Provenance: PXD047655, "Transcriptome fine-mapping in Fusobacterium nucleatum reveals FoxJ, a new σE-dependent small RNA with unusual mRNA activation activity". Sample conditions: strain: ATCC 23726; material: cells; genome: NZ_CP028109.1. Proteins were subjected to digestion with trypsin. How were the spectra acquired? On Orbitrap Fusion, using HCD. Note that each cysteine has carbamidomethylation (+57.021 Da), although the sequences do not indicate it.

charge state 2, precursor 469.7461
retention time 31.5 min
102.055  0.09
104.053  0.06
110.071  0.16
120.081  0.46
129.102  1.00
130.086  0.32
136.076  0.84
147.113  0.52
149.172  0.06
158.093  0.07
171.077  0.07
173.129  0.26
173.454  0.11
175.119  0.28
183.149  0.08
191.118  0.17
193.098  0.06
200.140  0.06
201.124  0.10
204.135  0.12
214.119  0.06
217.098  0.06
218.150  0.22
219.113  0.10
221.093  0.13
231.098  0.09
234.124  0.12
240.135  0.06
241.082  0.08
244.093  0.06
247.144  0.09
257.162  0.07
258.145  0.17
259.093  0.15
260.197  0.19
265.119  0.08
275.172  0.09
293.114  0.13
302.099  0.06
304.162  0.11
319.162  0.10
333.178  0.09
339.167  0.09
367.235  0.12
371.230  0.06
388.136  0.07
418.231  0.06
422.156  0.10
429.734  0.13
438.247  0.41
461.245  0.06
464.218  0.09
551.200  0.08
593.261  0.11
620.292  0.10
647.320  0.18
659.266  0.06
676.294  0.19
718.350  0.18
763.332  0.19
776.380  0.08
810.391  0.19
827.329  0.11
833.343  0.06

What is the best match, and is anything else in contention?
KYEEELK (95%)

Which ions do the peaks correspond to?
| m/z | ion |
|---|---|
| 147.113 | y1 |
| 260.197 | y2 |
| 647.320 | y5 |
| 810.391 | y6 |
| 129.102 | y1-H2O |
| 130.086 | y1-NH3 |
| 371.230 | y3-H2O |
| 388.136 | int(EEE) |
| 422.156 | int(YEE) |
| 551.200 | int(YEEE) |
| 102.055 | imm. E |
| 136.076 | imm. Y |
Apparently also in the isolation window: ISM[Oxidation]EMDAK (2+), giving b2 201.124, y2 218.150, y3 333.178, y4 464.218, y5 593.261, y7 827.329